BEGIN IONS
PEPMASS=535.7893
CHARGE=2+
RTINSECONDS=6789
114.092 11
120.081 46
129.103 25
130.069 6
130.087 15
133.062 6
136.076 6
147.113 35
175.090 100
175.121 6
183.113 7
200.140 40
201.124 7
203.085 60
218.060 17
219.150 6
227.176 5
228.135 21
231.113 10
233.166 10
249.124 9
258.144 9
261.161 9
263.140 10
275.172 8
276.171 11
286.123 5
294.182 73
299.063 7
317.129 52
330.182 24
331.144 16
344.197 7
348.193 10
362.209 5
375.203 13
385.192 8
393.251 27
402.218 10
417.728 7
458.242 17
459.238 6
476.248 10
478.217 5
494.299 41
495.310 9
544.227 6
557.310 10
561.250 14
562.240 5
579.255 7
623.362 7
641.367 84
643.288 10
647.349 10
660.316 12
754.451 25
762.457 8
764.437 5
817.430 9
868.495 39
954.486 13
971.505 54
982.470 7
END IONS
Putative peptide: VCNIFTVFK
Conf.: 99%
Chemical formula: C51H79N11O12S
Theoretical neutral mass: 1069.5630 Da
Mass error: +0.9 ppm
Matched intensity: 79%
Neutral mass: 1069.564 Da
Fragment ions:
  147.113 y1
  294.182 y2
  393.251 y3
  494.299 y4
  641.367 y5
  754.451 y6
  868.495 y7
  971.505 y8
  203.085 b2
  317.129 b3
  129.103 y1-H2O
  130.087 y1-NH3
  276.171 y2-H2O
  623.362 y5-H2O
  954.486 y8-NH3
  660.316 b6-H2O
  175.090 a2
  183.113 int TV-H2O
  200.140 int NI-CO
  201.124 int TV
  218.060 int CN
  228.135 int NI
  231.113 int FT-H2O
  233.166 int IF-CO
  249.124 int FT
  261.161 int IF
  330.182 int FTV-H2O
  331.144 int CNI
  344.197 int IFT-H2O
  348.193 int FTV
  362.209 int IFT
  375.203 int NIF
  478.217 int CNIF
  120.081 imm(F)

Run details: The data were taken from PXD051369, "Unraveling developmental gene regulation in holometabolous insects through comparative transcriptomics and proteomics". The sample was taken from Bombyx mori. Sample conditions: material: whole animal; time: pupa, day 3 post-pupation; stage: pupa. Peptides were produced with trypsin as the protease. Instrument and fragmentation method: Orbitrap Exploris 480, HCD.